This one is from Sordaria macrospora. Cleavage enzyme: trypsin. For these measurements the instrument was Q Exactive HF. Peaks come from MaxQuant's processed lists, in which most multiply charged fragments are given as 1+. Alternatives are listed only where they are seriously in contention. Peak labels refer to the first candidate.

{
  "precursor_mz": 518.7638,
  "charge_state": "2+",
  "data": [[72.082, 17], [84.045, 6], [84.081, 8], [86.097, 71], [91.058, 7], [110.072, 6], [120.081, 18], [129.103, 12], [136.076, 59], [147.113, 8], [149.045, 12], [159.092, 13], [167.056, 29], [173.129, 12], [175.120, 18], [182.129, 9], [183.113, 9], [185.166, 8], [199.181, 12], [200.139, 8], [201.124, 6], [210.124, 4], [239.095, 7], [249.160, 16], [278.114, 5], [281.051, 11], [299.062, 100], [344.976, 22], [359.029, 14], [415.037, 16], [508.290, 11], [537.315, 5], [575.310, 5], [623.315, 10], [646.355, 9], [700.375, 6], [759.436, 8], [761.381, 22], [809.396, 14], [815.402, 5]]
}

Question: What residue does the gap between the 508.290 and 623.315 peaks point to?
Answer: gap=115.025; residue=aspartate (D); residue mass=115.027

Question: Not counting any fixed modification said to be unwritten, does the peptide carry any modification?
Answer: No reportable modification.

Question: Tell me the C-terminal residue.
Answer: Arginine [R].

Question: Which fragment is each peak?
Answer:
175.120  y1 +R
508.290  y4 +AVY
623.315  y5 +D
809.396  y6 +W
210.124  b2-H2O
200.139  a2
72.082  V immonium
84.045  Q-NH3 immonium
136.076  Y immonium
159.092  W immonium

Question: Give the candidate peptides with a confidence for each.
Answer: QVWDAVYR [0.99]